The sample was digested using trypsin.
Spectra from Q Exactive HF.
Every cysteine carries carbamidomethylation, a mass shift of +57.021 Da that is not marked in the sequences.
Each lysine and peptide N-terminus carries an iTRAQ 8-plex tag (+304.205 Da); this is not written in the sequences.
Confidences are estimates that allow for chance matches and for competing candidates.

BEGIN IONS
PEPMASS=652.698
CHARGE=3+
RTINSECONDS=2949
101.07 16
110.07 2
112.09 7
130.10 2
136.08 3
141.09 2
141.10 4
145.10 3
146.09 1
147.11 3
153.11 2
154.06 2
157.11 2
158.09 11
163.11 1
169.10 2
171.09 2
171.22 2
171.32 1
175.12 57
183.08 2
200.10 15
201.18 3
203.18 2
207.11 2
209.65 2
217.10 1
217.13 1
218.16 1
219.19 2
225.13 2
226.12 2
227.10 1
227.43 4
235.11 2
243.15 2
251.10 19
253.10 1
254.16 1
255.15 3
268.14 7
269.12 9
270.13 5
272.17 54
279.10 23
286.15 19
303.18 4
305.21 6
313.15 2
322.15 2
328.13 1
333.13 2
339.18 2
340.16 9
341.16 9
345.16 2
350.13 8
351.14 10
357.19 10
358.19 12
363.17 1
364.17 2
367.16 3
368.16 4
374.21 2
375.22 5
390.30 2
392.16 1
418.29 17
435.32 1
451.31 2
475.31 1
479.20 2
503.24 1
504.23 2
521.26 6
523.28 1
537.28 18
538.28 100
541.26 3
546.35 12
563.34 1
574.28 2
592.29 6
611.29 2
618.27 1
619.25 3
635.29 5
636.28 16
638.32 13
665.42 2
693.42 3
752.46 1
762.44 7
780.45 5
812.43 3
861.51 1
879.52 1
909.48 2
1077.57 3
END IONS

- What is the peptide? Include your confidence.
  1. IQFSVPAPPSQLDPR (99%)

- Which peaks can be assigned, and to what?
  175.12 (y1+); 272.17 (y2+); 418.29 (b1+); 101.07 (Q immonium); 638.32 (internal PPSQLD); 546.35 (b2+); 358.19 (y6++); 158.09 (y1-NH3+); 112.09 (R-NH3 immonium); 762.44 (b4-H2O+); 780.45 (b4+); 693.42 (b3+); 812.43 (y7+); 1077.57 (y10+); 541.26 (internal PSQLD); 255.15 (y2-NH3+); 157.11 (y1-H2O+); 390.30 (a1+); 909.48 (y8+); 665.42 (a3+); 345.16 (internal QFS-H2O); 313.15 (internal PSQ); 363.17 (internal QFS); 879.52 (b5+); 861.51 (b5-H2O+); 752.46 (a4+); 254.16 (y2-H2O+); 523.28 (internal PPSQL)

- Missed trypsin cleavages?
  Zero.

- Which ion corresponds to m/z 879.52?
  You are looking at b5+ at m/z 879.52, which corresponds to the first 5 residues (IQFSV), charge 1+.

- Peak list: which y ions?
  y1, y2, y6, y7, y8 and y10.

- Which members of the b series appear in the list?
  b1, b2, b3, b4 and b5.